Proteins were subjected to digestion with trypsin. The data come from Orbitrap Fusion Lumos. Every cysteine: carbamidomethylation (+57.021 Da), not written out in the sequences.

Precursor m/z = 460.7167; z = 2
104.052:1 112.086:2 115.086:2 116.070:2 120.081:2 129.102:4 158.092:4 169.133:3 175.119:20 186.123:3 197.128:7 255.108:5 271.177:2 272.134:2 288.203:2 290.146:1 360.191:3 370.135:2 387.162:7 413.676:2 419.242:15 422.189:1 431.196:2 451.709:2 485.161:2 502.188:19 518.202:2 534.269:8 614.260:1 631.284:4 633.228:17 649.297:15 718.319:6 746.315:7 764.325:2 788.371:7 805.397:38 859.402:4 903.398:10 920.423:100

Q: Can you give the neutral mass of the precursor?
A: The neutral mass is 919.419 Da, from (m/z − 1.00728) × 2.

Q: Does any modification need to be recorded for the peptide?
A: Negative.

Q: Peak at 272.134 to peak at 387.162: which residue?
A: The distance between the peaks is 115.028, which fits the residue mass of aspartate (D), 115.027.

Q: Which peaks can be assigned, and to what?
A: 175.119 [y1], 534.269 [y4], 649.297 [y5], 805.397 [y6], 272.134 [b2], 387.162 [b3], 746.315 [b6], 158.092 [y1-NH3], 631.284 [y5-H2O], 788.371 [y6-NH3], 255.108 [b2-NH3], 370.135 [b3-NH3], 718.319 [a6], 451.709 [precursor-H2O^2], 920.423 [precursor], 104.052 [Imm-M], 112.086 [Imm-R-NH3]

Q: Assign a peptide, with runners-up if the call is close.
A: DRDEMVR - 0.90

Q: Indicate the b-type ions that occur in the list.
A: b2, b3 and b6.